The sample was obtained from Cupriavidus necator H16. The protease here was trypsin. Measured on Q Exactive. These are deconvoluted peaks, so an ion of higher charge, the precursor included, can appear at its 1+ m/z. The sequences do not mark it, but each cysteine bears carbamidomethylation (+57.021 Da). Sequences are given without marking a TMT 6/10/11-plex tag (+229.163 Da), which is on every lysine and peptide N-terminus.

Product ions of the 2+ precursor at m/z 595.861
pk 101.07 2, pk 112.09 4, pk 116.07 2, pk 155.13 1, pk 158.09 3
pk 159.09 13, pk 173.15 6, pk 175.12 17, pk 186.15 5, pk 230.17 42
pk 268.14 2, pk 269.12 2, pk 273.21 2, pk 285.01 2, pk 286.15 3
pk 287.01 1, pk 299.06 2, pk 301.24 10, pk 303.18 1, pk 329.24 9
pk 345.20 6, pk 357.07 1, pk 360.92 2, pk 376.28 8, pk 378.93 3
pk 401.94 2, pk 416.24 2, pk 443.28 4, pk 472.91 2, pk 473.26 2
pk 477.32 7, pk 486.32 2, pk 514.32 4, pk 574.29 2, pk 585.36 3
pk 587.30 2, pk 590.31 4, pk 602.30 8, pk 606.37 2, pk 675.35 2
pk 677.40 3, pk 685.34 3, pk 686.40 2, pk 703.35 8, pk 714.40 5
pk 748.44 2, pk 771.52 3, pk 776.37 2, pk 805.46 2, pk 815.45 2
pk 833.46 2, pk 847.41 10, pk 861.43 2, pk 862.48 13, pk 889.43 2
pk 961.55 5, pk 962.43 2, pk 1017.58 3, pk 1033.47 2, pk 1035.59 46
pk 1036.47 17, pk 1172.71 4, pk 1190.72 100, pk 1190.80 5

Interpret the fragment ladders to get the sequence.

The precursor has m/z 595.861 and charge 2+, which gives a neutral mass of 1189.707 Da.

y ions, from the C-terminus, starting at water plus a proton (19.018):
y1 376.28: +357.26 = K(+229.16)
y2 477.32: +101.04 = T
y3 606.37: +129.05 = possibly E
y4 677.40: +71.03 = A
y5 748.44: +71.04 = A
y6 805.46: +57.02 = G
y7 862.48: +57.02 = G
Going from the last y ion to the whole peptide (MH+): 328.23 = V with the terminal +229.16

Here is the b series, read from the N-terminus and starting from a proton (1.007):
b1 329.24: +328.23 = V with the terminal +229.16
b 443.28: +114.04 = possibly N, or G + G
b 514.32: +71.04 = A
b 585.36: +71.04 = A
b 714.40: +129.04 = possibly E
b 815.45: +101.05 = T
Last b -> MH+ - H2O (whole peptide): 357.25 = K(+229.16)

Reading, N- to C-terminus: VGGAA[129.04 Da]TK (unresolved stretches are given as masses).

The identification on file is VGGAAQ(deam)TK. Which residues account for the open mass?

- Q(deam): calculated 129.043, observed 129.04
The peptide's calculated mass is 1189.707 Da.

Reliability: very high, 99%
Assignments: p+ = 1190.72 | whole tag = 230.17 | y7+ = 862.48 | a1+ = 301.24 | b1+ = 329.24 | y1+ = 376.28 | y2+ = 477.32 | b6+ = 714.40 | b4+ = 514.32 | b3+ = 443.28 | y4+ = 677.40 | b5+ = 585.36 | y3+ = 606.37 | a4+ = 486.32 | b7+ = 815.45 | y6+ = 805.46 | y5+ = 748.44 | a6+ = 686.40